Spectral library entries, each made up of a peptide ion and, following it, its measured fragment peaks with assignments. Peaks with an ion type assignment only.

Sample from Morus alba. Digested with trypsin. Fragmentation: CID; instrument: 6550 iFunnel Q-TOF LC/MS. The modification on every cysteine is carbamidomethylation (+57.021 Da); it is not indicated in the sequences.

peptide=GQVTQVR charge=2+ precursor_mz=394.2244
<peaks>
158.091,11.49 "a2"
169.060,7.48 "b2-NH3"
186.086,90.62 "b2"
274.185,14.28 "y2"
285.156,13.15 "b3"
385.216,8.44 "precursor-H2O^2"
385.712,61.91 "precursor-NH3^2"
386.203,10.91 "b4"
402.247,23.94 "y3"
503.291,89.21 "y4"
602.363,100.00 "y5"
</peaks>
Chance of being right: 95%

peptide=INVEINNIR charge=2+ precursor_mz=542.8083
<peaks>
86.096,85.74 "Imm-L/I"
200.136,9.06 "a2"
211.107,11.98 "b2-NH3"
228.134,100.00 "b2"
327.201,26.25 "b3"
402.247,8.02 "y3"
429.238,15.84 "y7^2"
456.241,19.04 "b4"
516.284,19.21 "y4"
534.298,10.15 "precursor-NH3^2"
629.377,29.05 "y5"
758.416,51.76 "y6"
857.485,42.53 "y7"
971.514,7.85 "y8"
</peaks>
Chance of being right: 99%

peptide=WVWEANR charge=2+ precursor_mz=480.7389
<peaks>
159.089,42.19 "a1"
258.159,99.17 "a2"
272.138,9.52 "y2-NH3"
286.154,43.99 "b2"
360.198,11.36 "y3"
472.228,21.69 "b3"
489.239,25.56 "y4"
675.318,100.00 "y5"
774.389,15.53 "y6"
</peaks>
Chance of being right: 95%